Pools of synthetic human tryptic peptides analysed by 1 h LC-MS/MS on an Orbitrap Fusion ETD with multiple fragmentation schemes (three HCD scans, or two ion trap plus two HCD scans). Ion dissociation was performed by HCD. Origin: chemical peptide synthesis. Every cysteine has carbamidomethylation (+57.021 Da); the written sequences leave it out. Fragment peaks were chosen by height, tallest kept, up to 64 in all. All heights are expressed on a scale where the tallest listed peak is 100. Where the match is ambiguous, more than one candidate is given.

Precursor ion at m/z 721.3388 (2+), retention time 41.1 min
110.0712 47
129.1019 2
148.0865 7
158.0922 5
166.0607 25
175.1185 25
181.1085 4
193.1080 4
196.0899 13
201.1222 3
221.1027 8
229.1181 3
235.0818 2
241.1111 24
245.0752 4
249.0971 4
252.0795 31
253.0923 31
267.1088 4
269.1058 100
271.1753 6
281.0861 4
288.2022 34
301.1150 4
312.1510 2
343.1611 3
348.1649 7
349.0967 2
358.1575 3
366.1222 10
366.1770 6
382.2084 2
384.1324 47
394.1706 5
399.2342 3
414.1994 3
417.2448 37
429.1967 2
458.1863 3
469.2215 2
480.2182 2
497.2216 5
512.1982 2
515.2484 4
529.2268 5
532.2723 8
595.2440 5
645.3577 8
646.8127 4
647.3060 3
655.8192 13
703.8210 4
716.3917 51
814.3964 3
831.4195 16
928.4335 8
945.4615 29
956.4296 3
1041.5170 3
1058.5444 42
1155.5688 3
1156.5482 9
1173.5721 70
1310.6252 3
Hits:
1. MHDLNDALDELR	99%
Modified residues: none | Calculated monoisotopic mass: 1440.6667 Da | Mass error: -2.6 ppm | Measured neutral mass: 1440.663 Da | Stretches of unproven order: none
What each peak is:
- 175.12: y1 +R
- 288.20: y2 +L
- 417.24: y3 +E
- 532.27: y4 +D
- 645.36: y5 +L
- 716.39: y6 +A
- 831.42: y7 +D
- 945.46: y8 +N
- 1058.54: y9 +L
- 1173.57: y10 +D
- 1310.63: y11 +H
- 655.82: y11^2
- 269.11: b2 +MH
- 384.13: b3 +D
- 497.22: b4 +L
- 158.09: y1-17
- 271.18: y2-17
- 399.23: y3-18
- 515.25: y4-17
- 814.40: y7-17
- 928.43: y8-17
- 1041.52: y9-17
- 1155.57: y10-18
- 1156.55: y10-17
- 646.81: y11-18^2
- 647.31: y11-17^2
- 366.12: b3-18
- 241.11: a2
- 469.22: a4
- 201.12: DL-28 internal
- 229.12: DL internal
- 245.08: DE internal
- 253.09: HD internal
- 301.12: NDA internal
- 343.16: DLN internal
- 358.16: LDE internal
- 366.18: HDL internal
- 414.20: LNDA internal
- 429.20: ALDE internal
- 458.19: DLND internal
- 480.22: HDLN internal
- 110.07: immonium H